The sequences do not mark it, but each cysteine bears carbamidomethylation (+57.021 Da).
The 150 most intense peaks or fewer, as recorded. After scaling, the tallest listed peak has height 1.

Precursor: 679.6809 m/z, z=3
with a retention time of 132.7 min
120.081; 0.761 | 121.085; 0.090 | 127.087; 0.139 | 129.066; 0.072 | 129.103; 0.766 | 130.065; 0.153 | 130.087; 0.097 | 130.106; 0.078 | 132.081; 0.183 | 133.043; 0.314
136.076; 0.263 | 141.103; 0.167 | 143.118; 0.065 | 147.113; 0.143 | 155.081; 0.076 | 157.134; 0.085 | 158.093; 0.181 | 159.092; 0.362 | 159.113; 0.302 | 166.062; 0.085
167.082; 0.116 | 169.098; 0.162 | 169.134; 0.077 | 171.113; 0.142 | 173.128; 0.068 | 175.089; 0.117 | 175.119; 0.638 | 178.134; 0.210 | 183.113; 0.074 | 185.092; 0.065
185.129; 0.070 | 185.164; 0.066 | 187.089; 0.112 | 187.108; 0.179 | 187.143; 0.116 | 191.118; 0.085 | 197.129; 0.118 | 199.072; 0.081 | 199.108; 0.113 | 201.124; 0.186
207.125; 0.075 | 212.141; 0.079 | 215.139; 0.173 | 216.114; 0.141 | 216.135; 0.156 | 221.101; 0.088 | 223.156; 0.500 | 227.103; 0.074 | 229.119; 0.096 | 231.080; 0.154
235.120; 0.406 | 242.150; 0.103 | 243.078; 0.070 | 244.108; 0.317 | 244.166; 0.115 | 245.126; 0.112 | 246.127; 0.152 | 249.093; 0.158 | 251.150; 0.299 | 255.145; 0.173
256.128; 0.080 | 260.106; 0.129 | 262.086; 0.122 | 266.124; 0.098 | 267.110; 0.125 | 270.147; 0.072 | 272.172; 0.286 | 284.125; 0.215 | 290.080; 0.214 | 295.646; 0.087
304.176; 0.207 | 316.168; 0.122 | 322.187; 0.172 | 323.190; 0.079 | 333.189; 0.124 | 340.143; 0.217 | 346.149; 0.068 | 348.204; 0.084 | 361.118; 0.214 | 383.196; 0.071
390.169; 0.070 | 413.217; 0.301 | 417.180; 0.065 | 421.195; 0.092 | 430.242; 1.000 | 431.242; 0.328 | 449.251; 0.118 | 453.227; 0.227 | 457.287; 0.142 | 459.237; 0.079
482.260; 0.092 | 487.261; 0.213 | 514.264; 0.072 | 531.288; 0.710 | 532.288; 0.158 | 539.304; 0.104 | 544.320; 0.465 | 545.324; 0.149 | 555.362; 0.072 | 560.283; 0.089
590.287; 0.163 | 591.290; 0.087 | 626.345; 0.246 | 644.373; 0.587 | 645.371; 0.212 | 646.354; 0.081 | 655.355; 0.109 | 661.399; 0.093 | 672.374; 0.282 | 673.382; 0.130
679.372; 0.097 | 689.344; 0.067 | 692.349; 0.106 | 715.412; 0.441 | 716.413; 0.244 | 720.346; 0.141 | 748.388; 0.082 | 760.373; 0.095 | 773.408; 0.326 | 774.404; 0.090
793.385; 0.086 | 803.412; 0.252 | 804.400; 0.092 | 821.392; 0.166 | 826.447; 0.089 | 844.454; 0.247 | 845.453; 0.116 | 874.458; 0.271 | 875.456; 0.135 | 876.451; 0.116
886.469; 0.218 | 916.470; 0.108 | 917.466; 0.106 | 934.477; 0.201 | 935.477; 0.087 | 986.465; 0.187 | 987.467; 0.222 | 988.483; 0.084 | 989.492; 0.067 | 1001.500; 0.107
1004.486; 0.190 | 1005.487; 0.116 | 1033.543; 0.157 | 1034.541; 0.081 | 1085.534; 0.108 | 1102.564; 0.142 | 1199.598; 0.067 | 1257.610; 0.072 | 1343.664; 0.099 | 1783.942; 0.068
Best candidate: GWEPHITIVCEALTPASR
Estimated probability: 99%
Mods: only the fixed ones | Molecular formula: C90H141N25O27S | Precursor error: +2.9 ppm | From protein: LysR-family transcriptional regulator (PMI3695, B4EXP5) | Taxon: Proteus mirabilis | Neutral mass: 2036.021 Da | Order not shown by the fragments: G1-W2, E3-I6, A16-S17
Matched peaks: y4+ = 430.242, y5+ = 531.288, y1+ = 175.119, y6+ = 644.373, y7+ = 715.412, immonium W = 159.092, y4+ isotope = 431.242, b2+ = 244.108, immonium C(cam) = 133.043, y4-NH3+ = 413.217, y8+ = 844.454, y7+ isotope = 716.413, y9-NH3+ = 987.467, int CEA = 361.118, y6+ isotope = 645.371, b8+ = 934.477, y9+ = 1004.486, y9-H2O+ = 986.465, y1-NH3+ = 158.093, b7+ = 821.392, y5+ isotope = 532.288, b9+ = 1033.543, a2+ = 216.114, b6+ = 720.346, y3+ = 333.189, int PHIT = 449.251, y8+ isotope = 845.453, y9+ isotope = 1005.487, y2-NH3+ = 245.126, y10-H2O+ = 1085.534, b8-H2O+ = 916.470, b8-H2O+ isotope = 917.466, a6+ = 692.349, b14++ = 804.400, y8-H2O+ = 826.447, b8+ isotope = 935.477, int PHI = 348.204, b9+ isotope = 1034.541, int PAS = 256.128, int TPA = 270.147, y5-NH3+ = 514.264

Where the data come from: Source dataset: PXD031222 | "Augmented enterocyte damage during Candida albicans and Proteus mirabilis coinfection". The study covers Candida albicans and Proteus mirabilis HI4320. Sample conditions: strain: HI4320; medium: KBM cell culture medium; treatment: none (unconditioned medium); time: 5 h. Digestion protease: trypsin. The spectra were recorded on Q Exactive HF.